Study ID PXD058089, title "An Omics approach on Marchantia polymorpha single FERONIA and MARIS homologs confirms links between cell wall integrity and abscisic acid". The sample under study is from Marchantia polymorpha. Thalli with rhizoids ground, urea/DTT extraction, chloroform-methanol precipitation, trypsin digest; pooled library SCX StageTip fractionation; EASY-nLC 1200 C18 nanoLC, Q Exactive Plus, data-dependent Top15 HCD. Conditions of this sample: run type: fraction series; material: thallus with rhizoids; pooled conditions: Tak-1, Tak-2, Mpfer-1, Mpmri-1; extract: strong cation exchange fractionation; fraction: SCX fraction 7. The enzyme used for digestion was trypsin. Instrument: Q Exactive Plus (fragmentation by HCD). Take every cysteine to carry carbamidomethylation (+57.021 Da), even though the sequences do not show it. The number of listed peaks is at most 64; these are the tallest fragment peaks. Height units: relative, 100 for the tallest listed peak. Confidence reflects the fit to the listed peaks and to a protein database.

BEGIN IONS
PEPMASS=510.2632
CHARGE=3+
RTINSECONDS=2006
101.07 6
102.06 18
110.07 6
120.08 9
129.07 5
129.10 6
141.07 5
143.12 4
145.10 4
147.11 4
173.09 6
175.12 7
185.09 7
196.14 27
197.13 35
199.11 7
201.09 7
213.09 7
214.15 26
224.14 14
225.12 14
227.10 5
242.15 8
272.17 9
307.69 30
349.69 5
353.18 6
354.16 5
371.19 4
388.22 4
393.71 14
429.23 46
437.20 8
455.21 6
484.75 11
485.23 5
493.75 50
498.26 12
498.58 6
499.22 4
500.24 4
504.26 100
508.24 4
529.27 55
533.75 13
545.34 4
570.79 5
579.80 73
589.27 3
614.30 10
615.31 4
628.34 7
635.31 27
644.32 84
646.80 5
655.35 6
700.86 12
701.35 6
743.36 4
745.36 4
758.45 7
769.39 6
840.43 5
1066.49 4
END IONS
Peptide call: QLETAEAGDVSRPR
Confidence: 99%
Modified residues: none
Calculated monoisotopic mass: 1527.7641 Da
Intensity explained: 73%
Backbone bonds with an ion: 10 of 13
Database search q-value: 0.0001
Order not shown by the fragments: G8-D9, V10-R12
Labelled peaks:
175.12 → y1+
272.17 → y2+
307.69 → y5++
393.71 → y7++
429.23 → y8++
493.75 → y9++
529.27 → y10++
579.80 → y11++
644.32 → y12++
700.86 → y13++
242.15 → b2+
371.19 → b3+
743.36 → b7+
769.39 → y7-NH3+
840.43 → y8-NH3+
484.75 → y9-H2O++
570.79 → y11-H2O++
635.31 → y12-H2O++
224.14 → b2-H2O+
225.12 → b2-NH3+
353.18 → b3-H2O+
354.16 → b3-NH3+
455.21 → b4-NH3+
101.07 → a1+
214.15 → a2+
504.26 → parent-H2O+++
129.07 → int. AG
145.10 → int. TA-CO
173.09 → int. TA
201.09 → int. AE
102.06 → immonium E